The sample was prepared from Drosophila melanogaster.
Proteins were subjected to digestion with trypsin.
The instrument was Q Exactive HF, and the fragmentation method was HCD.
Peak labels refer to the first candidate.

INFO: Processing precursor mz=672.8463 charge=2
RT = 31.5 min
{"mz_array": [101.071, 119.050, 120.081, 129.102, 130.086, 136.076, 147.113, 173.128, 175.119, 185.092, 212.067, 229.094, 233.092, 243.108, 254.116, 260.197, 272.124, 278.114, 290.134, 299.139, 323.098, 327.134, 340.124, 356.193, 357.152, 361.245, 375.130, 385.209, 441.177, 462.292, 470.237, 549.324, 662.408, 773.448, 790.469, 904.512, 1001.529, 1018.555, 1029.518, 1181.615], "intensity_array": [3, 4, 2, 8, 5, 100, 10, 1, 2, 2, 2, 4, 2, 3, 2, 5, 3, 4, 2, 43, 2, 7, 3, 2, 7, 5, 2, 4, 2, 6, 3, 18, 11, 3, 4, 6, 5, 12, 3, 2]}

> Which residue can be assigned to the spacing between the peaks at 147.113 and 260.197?
A gap of 113.084 fits leucine or isoleucine (L/I), residue mass 113.084.

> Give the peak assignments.
y1+ +K 147.113, y2+ +I 260.197, y3+ +T 361.245, y4+ +T 462.292, y5+ +S 549.324, y6+ +I 662.408, y7+ +Q 790.469, y8+ +N 904.512, y9+ +N 1018.555, y10+ +Y 1181.615, b2+ +YY 327.134, b3+ +N 441.177, y1-H2O+ 129.102, y1-NH3+ 130.086, y7-NH3+ 773.448, y9-NH3+ 1001.529, a2+ 299.139, internal-NN 229.094, internal-NQ 243.108, internal-STT-H2O 272.124, internal-YN 278.114, internal-STT 290.134, internal-NQI 356.193, internal-NNQ 357.152, internal-NNQI 470.237, imm(Q) 101.071, imm(Y) 136.076

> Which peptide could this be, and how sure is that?
1. YYNNQISTTIK | 0.99